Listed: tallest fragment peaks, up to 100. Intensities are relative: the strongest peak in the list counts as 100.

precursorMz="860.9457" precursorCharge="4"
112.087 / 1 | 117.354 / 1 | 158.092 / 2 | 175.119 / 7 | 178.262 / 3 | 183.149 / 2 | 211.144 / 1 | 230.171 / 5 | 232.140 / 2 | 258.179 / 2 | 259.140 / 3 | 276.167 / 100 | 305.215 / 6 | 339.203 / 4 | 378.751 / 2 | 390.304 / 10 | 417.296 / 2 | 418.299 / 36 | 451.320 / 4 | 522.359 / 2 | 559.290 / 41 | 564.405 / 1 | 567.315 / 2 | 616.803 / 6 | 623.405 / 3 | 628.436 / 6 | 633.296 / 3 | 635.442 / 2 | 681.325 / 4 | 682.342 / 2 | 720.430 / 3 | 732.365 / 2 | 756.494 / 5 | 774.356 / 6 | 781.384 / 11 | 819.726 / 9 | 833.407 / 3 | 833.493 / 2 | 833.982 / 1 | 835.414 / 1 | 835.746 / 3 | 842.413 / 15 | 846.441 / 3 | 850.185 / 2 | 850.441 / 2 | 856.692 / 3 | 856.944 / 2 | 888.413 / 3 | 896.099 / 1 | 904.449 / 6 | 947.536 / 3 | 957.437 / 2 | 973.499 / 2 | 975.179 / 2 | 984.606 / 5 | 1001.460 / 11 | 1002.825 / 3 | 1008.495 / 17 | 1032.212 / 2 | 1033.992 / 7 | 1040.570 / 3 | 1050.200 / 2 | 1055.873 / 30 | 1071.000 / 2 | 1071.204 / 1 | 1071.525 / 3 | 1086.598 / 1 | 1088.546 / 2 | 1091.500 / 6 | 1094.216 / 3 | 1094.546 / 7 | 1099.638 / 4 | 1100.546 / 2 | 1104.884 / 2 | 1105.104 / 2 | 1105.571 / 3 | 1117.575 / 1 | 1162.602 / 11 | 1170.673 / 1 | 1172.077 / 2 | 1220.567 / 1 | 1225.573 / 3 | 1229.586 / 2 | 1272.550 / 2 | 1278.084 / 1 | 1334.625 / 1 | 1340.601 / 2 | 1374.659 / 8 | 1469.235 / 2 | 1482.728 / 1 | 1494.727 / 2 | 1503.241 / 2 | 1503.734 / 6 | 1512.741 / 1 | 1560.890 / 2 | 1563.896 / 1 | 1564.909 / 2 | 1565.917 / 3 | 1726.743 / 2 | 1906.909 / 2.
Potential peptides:
1. [TMTpro]-LPLQLDDAIRPEVEGEEDGRATVNQDTR	99%
Theoretical neutral mass: 3439.7504 Da | Precursor error: +1.0 ppm | Intensity explained: 74% | Backbone bonds with an ion: 18 of 27 | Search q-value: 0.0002 | Protein match: Aspartate--tRNA ligase, cytoplasmic (Dars1, Q922B2) | Residues: 152-179 | Organism: Mus musculus | Observed mass: 3439.754 Da
What each peak is: [(112.087, "imm. R-NH3"), (158.092, "y1-NH3"), (175.119, "y1"), (183.149, "internal-PL-CO"), (211.144, "internal-PL"), (259.140, "y2-NH3"), (276.167, "y2"), (305.215, "cleaved tag"), (339.203, "internal-PLQ"), (390.304, "a1"), (418.299, "b1"), (559.290, "y10²⁺"), (567.315, "internal-PLQLD"), (616.803, "y11²⁺"), (628.436, "b3"), (633.296, "y5"), (681.325, "y12²⁺"), (682.342, "internal-PLQLDD"), (720.430, "b10²⁺"), (732.365, "y6"), (756.494, "b4"), (774.356, "y14²⁺"), (781.384, "y21³⁺"), (819.726, "y22³⁺"), (833.407, "y7"), (846.441, "b20³⁺"), (856.692, "p-NH3⁴⁺"), (856.944, "p-NH3⁴⁺ M+1"), (888.413, "y16²⁺"), (904.449, "y8"), (947.536, "b14²⁺"), (984.606, "b6"), (1001.460, "y18²⁺"), (1008.495, "y27³⁺"), (1040.570, "b16²⁺"), (1055.873, "b26³⁺"), (1071.000, "y19-NH3²⁺"), (1099.638, "b7"), (1100.546, "y10-NH3"), (1117.575, "y10"), (1162.602, "b18²⁺"), (1170.673, "b8"), (1220.567, "y22-NH3²⁺"), (1278.084, "y23-NH3²⁺"), (1334.625, "y24-NH3²⁺"), (1503.241, "y27-H2O²⁺"), (1503.734, "y27-NH3²⁺")]

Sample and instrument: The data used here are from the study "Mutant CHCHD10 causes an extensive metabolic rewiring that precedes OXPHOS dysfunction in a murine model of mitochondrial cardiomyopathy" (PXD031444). Organism(s): Mus musculus. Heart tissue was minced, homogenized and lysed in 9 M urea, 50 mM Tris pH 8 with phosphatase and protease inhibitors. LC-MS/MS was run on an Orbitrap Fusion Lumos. Conditions of this sample: material: heart. Proteolysis was carried out with trypsin. The mass spectrometer used was Orbitrap Fusion Lumos, with HCD as the fragmentation method.